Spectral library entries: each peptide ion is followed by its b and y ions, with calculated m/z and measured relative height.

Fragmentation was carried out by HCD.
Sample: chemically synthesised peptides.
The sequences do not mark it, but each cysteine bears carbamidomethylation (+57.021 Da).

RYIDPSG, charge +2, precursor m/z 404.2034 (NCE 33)
163.071=3 [y2]
260.124=4 [y3]
320.172=8 [b2]
433.256=14 [b3]
548.283=100 [b4]
645.336=5 [b5]

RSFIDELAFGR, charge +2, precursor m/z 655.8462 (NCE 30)
175.119=34 [y1]
450.246=4 [y4]
563.330=28 [y5]
619.320=93 [b5]
692.373=100 [y6]
748.362=30 [b6]
807.400=13 [y7]
861.446=12 [b7]
920.484=11 [y8]
932.484=42 [b8]
1067.552=17 [y9]
1079.552=17 [b9]
1136.573=19 [b10]
1154.584=38 [y10]

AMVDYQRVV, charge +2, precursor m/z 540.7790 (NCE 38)
118.086=5 [y1]
203.085=52 [b2]
373.256=14 [y3]
501.314=23 [y4]
664.378=85 [y5]
779.405=100 [y6]
864.403=4 [b7]
878.473=70 [y7]
1009.514=5 [y8]

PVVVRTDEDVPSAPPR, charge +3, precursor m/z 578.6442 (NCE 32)
175.119=3 [y1]
185.116=1 [y3++]
197.128=21 [b2]
272.172=2 [y2]
296.197=5 [b3]
312.677=80 [y6++]
369.224=18 [y3]
384.224=2 [b7++]
440.262=16 [y4]
448.745=2 [b8++]
506.259=48 [b9++]
527.294=41 [y5]
555.793=4 [b10++]
624.346=100 [y6]
670.334=2 [y12++]
719.868=11 [y13++]
723.415=8 [y7]
767.441=3 [b7]
769.402=59 [y14++]
818.936=22 [y15++]
838.442=2 [y8]
896.484=2 [b8]
967.484=2 [y9]
1011.511=59 [b9]
1110.579=22 [b10]

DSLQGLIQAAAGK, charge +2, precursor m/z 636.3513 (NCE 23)
147.113=2 [y1]
203.066=7 [b2]
204.134=18 [y2]
275.171=19 [y3]
316.150=15 [b3]
346.208=9 [y4]
417.246=14 [y5]
444.209=22 [b4]
478.780=31 [y10++]
501.230=7 [b5]
535.322=32 [y11++]
545.304=29 [y6]
578.838=2 [y12++]
614.314=19 [b6]
658.388=47 [y7]
727.398=11 [b7]
771.472=13 [y8]
828.494=100 [y9]
855.457=4 [b8]
926.494=5 [b9]
956.552=34 [y10]
997.531=8 [b10]
1068.568=7 [b11]